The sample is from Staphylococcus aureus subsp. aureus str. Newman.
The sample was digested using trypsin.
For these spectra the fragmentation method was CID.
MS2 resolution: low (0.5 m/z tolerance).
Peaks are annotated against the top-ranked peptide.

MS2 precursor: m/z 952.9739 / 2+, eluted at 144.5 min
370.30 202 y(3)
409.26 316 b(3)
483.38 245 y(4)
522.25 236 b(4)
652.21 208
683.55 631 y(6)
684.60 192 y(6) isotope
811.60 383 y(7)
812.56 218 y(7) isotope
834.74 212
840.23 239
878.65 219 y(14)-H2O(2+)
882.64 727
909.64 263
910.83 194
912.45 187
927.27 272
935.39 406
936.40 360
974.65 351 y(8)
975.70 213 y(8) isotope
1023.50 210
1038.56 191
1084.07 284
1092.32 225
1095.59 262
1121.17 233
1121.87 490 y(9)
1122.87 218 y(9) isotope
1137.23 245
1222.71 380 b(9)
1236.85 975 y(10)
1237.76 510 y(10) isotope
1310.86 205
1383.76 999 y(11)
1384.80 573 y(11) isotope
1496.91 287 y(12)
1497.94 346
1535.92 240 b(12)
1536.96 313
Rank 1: MNYLFDFYQSLLTNK(+8.01)
Certainty: confident, 99%
Chemical formula: C83[13C]6H129N17[15N]2O25S; Monoisotopic mass: 1903.9270 Da; Mass error: +3.3 ppm; Share of listed intensity explained: 59%; Bonds covered: 9 of 14; Protein match: UPF0122 protein NWMN_1146 (NWMN_1146, A6QGD6); Neutral mass: 1903.933 Da; Order taken from the database: M1-Y3, S10-L11, T13-K15